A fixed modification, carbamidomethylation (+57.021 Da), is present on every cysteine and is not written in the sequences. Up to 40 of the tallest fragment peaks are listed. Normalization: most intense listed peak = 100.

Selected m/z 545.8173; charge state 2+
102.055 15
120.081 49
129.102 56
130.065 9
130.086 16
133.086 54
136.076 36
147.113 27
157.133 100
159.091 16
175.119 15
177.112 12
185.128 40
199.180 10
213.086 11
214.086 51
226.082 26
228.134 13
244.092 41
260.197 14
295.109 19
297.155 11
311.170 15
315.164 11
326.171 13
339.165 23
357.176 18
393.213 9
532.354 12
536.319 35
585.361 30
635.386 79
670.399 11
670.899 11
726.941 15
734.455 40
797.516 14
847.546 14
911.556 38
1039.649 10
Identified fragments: y1 175.119, y4 536.319, y5 635.386, y6 734.455, y7 847.546, b2 244.092, b3 357.176, b2-H2O 226.082, b3-H2O 339.165, a1 102.055, imm(F) 120.081
Top candidate: ENLVVTLFR (prob. 0.99)
Modified residues: none | Molecular formula: C50H83N13O14 | Intensity explained: 34% | Backbone bonds with an ion: 5 of 8

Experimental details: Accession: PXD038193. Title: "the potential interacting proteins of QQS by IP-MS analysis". Organism: Arabidopsis thaliana. Recorded for this sample: material: anthers; time: flower stage 12-15; genotype: QQS overexpression (35S:QQS-GFP); extract: anti-GFP immunoprecipitation. Protein digestion was performed with trypsin. Fragmentation was carried out by HCD, with LTQ as the instrument.